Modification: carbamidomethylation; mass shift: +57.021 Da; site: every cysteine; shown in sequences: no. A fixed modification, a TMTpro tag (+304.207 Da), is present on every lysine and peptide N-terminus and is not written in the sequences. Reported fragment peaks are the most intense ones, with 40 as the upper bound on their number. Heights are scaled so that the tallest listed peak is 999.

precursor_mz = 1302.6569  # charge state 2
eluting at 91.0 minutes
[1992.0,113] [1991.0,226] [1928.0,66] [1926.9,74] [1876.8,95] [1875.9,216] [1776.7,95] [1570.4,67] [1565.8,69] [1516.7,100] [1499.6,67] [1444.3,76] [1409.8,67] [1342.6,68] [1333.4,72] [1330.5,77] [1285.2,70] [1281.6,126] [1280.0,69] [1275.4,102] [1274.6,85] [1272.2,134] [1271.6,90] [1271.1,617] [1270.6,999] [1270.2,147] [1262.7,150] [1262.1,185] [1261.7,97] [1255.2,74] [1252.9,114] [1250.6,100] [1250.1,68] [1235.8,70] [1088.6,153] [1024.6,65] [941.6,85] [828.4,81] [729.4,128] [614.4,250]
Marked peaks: y2 614.4; y3 729.4; y4 828.4; y5 941.6; y7 1274.6; b9 1330.5; b12 1776.7; b13 1875.9; b14 1991.0; y6 or b7 1088.6; y9 or b10 1516.7; b13 iso1 1876.8; b14 iso1 1992.0
Rank 1: FNSGTYNNQWM(+15.99)IVDYK
Posterior probability: 90%
PTMs: oxidation on M11
Elemental formula: C106[13C]14H176N24[15N]4O34S
Monoisotopic mass: 2603.2976 Da
Share of listed intensity explained: 30%
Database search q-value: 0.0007
Precursor neutral mass: 2603.299 Da

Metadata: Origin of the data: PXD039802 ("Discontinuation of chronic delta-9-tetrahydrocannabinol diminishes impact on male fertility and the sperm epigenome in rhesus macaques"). Sampled organism(s): Macaca mulatta. Recorded for this sample: run type: fraction series; material: seminal fluid; mixed conditions: pre-THC, moderate THC, heavy THC and post-discontinuation samples plus pooled reference. Digestion enzyme: trypsin. Instrument: Orbitrap Fusion. Fragment masses are of low resolution, good to about 0.5 m/z.